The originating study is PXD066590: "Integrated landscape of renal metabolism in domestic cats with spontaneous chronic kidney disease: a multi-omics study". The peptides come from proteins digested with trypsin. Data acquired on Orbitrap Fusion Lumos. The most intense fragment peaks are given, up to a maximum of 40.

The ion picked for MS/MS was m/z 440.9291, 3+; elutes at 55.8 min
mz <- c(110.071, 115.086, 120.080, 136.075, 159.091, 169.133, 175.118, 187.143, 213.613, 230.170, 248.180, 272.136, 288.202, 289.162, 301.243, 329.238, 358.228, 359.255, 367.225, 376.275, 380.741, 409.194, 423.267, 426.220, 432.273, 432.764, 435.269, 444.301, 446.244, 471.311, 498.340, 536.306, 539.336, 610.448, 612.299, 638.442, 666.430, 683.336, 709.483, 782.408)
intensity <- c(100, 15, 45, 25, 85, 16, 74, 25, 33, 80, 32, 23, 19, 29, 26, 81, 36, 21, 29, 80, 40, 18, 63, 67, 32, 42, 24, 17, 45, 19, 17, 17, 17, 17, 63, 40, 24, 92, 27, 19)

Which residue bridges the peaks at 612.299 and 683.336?
For a gap of 71.037, the match is alanine (A), with residue mass 71.037.

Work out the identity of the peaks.
110.07: imm H
683.34: y5
159.09: imm W
329.24: b1
230.17: cleaved tag
175.12: y1
426.22: y3
612.30: y4
638.44: b4
213.61: y3 2+
289.16: y2
709.48: b5
301.24: a1
272.14: y2-NH3
782.41: y6
409.19: y3-NH3
610.45: a4

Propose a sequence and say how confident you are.
(tmt)-VLPVAWHNR
Posterior probability: 0.99